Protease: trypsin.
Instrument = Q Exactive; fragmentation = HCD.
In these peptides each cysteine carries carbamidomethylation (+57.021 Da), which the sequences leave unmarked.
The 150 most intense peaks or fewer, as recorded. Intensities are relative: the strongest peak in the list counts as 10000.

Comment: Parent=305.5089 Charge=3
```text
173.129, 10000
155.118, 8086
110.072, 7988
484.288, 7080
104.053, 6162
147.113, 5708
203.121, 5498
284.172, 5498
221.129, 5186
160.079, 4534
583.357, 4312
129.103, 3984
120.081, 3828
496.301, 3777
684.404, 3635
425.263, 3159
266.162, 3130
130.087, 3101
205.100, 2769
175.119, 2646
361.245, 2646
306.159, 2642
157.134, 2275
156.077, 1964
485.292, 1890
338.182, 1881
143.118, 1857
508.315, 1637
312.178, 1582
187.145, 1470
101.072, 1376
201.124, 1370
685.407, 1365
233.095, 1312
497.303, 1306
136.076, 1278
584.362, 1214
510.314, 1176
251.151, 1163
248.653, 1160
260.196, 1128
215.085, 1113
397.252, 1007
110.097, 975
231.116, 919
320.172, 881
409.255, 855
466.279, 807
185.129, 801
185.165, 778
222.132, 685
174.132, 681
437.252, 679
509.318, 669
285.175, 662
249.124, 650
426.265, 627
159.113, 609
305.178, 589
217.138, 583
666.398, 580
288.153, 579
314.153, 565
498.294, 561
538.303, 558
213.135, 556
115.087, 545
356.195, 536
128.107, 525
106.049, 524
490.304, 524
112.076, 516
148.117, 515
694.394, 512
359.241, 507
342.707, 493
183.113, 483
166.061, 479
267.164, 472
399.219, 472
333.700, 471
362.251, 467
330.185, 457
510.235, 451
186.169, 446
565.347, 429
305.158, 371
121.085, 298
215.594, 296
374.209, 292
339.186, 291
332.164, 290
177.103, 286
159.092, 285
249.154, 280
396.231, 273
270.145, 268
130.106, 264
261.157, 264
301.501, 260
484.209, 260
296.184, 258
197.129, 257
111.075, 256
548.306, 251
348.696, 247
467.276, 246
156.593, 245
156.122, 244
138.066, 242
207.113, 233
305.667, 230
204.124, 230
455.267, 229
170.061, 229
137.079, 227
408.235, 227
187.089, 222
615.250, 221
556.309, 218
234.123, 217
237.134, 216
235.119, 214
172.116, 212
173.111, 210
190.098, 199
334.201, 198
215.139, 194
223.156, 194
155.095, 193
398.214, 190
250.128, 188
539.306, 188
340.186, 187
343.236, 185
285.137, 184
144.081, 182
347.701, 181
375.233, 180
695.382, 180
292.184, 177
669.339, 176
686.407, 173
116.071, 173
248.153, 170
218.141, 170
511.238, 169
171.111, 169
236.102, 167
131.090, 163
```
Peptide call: VMTVSLHK (99%)
Modifications: none
Chemical formula: C40H71N11O11S
Theoretical neutral mass: 913.5055 Da
Backbone bonds with an ion: 6 of 7
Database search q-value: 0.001
Measured neutral mass: 913.505 Da
Residues whose order the peaks leave open: V1-M2
Explained peaks: [(147.113, "y1"), (284.172, "y2"), (397.252, "y3"), (484.288, "y4"), (583.357, "y5"), (292.184, "y5²⁺"), (684.404, "y6"), (342.707, "y6²⁺"), (231.116, "b2"), (332.164, "b3"), (129.103, "y1-H2O"), (130.087, "y1-NH3"), (266.162, "y2-H2O"), (466.279, "y4-H2O"), (565.347, "y5-H2O"), (666.398, "y6-H2O"), (333.700, "y6-H2O²⁺"), (399.219, "y7-H2O²⁺"), (314.153, "b3-H2O"), (203.121, "a2"), (270.145, "internal TVS-H2O"), (288.153, "internal TVS"), (320.172, "internal SLH-H2O"), (338.182, "internal SLH"), (437.252, "internal VSLH"), (104.053, "immonium M"), (110.072, "immonium H"), (111.075, "immonium H isotope"), (130.106, "y1-H2O isotope"), (131.090, "y1-NH3 isotope"), (148.117, "y1 isotope"), (204.124, "a2 isotope"), (267.164, "y2-H2O isotope"), (285.175, "y2 isotope"), (334.201, "y6-H2O²⁺ isotope"), (339.186, "internal SLH isotope"), (485.292, "y4 isotope"), (584.362, "y5 isotope"), (685.407, "y6 isotope"), (686.407, "y6 2nd isotope")]